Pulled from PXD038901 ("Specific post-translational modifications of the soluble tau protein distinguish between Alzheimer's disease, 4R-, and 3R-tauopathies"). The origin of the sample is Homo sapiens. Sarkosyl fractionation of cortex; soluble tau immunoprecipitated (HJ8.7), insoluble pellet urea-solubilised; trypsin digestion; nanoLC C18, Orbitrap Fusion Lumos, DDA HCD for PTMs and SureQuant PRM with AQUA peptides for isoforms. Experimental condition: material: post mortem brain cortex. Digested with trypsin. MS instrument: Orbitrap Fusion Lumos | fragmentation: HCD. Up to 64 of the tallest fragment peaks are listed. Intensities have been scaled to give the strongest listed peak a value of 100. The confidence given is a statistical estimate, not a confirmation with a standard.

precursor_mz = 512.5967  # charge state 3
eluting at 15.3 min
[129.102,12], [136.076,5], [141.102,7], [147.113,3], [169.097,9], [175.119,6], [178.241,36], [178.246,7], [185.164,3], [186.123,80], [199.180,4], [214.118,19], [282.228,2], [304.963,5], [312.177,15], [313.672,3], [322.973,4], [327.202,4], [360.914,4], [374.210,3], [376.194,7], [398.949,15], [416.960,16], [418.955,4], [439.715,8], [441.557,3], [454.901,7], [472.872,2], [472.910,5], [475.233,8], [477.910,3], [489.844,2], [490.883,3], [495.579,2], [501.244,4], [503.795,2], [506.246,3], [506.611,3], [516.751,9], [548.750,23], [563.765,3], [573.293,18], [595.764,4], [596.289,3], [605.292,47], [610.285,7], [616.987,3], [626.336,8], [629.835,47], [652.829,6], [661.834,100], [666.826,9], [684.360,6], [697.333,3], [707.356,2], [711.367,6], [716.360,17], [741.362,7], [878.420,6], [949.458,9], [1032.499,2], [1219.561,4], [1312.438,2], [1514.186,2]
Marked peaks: 175.119 -> y1 | 312.177 -> y2 | 626.336 -> y5 | 313.672 -> y5++ | 741.362 -> y6 | 878.420 -> y7 | 439.715 -> y7++ | 949.458 -> y8 | 475.233 -> y8++ | 548.750 -> y9++ | 605.292 -> y10++ | 661.834 -> y11++ | 441.557 -> y11+++ | 711.367 -> y12++ | 214.118 -> b2 | 327.202 -> b3 | 1032.499 -> y9-CH4SO | 516.751 -> y9-CH4SO++ | 573.293 -> y10-CH4SO++ | 596.289 -> y10-H2O++ | 629.835 -> y11-CH4SO++ | 652.829 -> y11-H2O++ | 186.123 -> a2 | 374.210 -> internal-ILM[Oxidation]
Best candidate: NVILM[Oxidation]AHDGKEHR (99%)
Theoretical neutral mass: 1534.7674 Da | Precursor mass error: +0.5 ppm | Share of listed intensity explained: 65% | Bond coverage: 10 of 12 | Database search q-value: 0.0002 | Source protein: WD repeat-containing protein 7 (WDR7, Q9Y4E6) | Residues: 1475-1487